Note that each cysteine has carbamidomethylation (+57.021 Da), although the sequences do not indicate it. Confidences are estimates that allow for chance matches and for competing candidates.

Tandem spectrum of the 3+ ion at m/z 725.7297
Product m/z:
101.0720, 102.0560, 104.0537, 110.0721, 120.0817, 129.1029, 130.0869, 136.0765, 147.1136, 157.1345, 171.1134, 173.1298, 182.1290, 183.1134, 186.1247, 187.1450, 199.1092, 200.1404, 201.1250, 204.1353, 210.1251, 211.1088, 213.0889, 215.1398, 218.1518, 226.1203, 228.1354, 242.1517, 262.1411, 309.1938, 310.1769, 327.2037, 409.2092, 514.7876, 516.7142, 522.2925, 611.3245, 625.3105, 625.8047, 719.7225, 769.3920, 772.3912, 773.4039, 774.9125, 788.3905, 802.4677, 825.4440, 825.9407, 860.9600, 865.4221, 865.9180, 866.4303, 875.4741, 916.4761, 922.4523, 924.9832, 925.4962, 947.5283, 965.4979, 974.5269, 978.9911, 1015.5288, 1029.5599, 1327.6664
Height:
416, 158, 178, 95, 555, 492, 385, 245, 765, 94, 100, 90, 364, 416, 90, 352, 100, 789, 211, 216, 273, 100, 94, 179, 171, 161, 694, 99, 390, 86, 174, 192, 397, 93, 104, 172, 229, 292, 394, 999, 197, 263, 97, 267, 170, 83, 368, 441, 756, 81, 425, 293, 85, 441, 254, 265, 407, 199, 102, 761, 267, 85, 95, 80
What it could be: {"QVVQATAEQMRLAQVIFDK": 0.99}
Modifications: none
Molecular formula: C95H159N27O29S
Share of listed intensity explained: 60%
Bond coverage: 9 of 18
Protein match: Ubiquitin-associated protein 2 (UBAP2, Q5T6F2)
Location: 30-48
Observed mass: 2174.167 Da
Assigned peaks:
147.1136,y1 +K
262.1411,y2 +D
409.2092,y3 +F
522.2925,y4 +I
774.9125,y13^2
825.4440,y14^2 +T
860.9600,y15^2 +A
924.9832,y16^2 +Q
974.5269,y17^2 +V
228.1354,b2 +QV
327.2037,b3 +V
129.1029,y1-H2O
130.0869,y1-NH3
916.4761,y16-NH3^2
210.1251,b2-H2O
211.1088,b2-NH3
309.1938,b3-H2O
310.1769,b3-NH3
769.3920,b14-NH3^2
875.4741,b16-NH3^2
101.0720,a1
200.1404,a2
719.7225,parent-H2O^3
102.0560,E immonium
104.0537,M immonium
120.0817,F immonium
825.9407,y14^2 iso1

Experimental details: The sample was sourced from Homo sapiens. Sample details: method: Q Exactive, LC-MS/MS. enzyme=trypsin. Which fragmentation method? HCD.